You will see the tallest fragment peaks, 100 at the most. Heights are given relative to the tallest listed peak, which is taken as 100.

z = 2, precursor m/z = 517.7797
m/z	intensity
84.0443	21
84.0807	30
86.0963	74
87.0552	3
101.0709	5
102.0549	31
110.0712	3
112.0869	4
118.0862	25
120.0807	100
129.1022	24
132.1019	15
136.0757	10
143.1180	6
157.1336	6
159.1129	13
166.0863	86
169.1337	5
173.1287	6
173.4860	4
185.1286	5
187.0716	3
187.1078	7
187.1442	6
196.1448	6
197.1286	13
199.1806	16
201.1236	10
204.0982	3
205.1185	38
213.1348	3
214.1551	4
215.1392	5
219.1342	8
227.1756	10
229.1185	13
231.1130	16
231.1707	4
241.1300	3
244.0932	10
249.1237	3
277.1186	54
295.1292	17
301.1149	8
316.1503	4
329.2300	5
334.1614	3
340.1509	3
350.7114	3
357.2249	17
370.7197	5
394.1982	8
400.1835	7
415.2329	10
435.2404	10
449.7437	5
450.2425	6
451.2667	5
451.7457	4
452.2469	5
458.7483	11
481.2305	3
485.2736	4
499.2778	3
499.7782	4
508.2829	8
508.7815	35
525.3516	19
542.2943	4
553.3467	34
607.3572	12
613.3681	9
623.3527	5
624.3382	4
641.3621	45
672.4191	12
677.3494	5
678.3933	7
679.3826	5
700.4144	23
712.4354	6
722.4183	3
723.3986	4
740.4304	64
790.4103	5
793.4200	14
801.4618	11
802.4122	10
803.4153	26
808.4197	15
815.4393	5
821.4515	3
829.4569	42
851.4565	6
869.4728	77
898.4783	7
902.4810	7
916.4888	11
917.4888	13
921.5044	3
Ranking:
* KLNEGVVEF	almost certain, 99%
Modified residues: none; Elemental formula: C47H75N11O15; Calculated mass: 1033.5444 Da; Precursor error: +0.4 ppm; Intensity explained: 51%; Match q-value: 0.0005; Protein: Serine/arginine-rich splicing factor 5 (SRSF5, Q13243); Residues: 143-151; Protein's organism: Homo sapiens; Measured neutral mass: 1033.545 Da
Explained peaks:
mz,ion
84.0443,imm. E-H2O
84.0807,imm. K-NH3
86.0963,imm. L/I
87.0552,imm. N
102.0549,imm. E
120.0807,imm. F
166.0863,y1
187.0716,int. EG
201.1236,int. VE-CO
229.1185,int. VE
244.0932,int. NE
277.1186,y2-H2O
295.1292,y2
301.1149,int. NEG
370.7197,b7 2+
394.1982,y3
400.1835,int. NEGV
435.2404,b8 2+
485.2736,b4
542.2943,b5
613.3681,a6
623.3527,b6-H2O
624.3382,b6-NH3
641.3621,b6
712.4354,a7
722.4183,b7-H2O
723.3986,b7-NH3
740.4304,b7
851.4565,b8-H2O
869.4728,b8

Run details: The sample originates from Homo sapiens. No protease digestion was performed before the peptides were measured. Spectra from Orbitrap Fusion, fragmentation method HCD.